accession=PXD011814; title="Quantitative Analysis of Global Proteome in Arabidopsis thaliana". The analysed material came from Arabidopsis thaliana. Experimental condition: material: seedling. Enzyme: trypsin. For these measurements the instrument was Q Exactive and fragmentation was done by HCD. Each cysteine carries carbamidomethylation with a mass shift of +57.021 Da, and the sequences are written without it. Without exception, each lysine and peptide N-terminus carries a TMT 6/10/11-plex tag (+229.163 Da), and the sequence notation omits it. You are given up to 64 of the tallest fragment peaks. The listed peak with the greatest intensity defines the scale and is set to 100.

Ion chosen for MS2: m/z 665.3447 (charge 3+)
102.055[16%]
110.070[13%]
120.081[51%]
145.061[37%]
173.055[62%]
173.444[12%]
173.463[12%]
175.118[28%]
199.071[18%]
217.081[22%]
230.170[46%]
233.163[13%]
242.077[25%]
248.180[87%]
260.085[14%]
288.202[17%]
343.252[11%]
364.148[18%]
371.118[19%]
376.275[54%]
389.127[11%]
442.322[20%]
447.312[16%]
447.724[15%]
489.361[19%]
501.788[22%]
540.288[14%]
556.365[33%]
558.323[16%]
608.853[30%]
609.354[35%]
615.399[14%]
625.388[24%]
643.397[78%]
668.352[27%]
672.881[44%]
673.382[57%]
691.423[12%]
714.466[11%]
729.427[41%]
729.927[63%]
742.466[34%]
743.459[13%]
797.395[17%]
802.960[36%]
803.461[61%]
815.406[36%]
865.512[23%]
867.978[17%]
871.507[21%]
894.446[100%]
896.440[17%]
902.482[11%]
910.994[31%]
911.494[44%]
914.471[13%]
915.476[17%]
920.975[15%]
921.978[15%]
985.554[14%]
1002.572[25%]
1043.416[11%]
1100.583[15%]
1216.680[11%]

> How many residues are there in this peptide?
It contains 15 residues.

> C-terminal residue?
It is arginine (R).

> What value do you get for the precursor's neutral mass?
The neutral mass is 1993.012 Da, from (m/z − 1.00728) × 3.

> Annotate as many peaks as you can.
102.055 is imm. E, 120.081 is imm. F, 175.118 is y1, 230.170 is intact tag, 343.252 is b1, 442.322 is b2, 447.724 is y7^2, 540.288 is y4, 556.365 is b3, 615.399 is a4, 625.388 is b4-H2O, 643.397 is b4, 668.352 is y5, 714.466 is a5, 742.466 is b5, 797.395 is y6, 871.507 is b6, 894.446 is y7, 985.554 is b7, 1100.583 is b8

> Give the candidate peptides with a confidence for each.
1) LVNSVENDPEQFFAR	very strong, 99%

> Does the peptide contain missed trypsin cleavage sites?
Missed sites: 0.

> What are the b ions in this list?
b1, b2, b3, b4, b5, b6, b7 and b8.

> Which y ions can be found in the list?
y1, y4, y5, y6 and y7.

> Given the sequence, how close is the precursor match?
The calculated m/z is 665.3442, so the error is +0.7 ppm.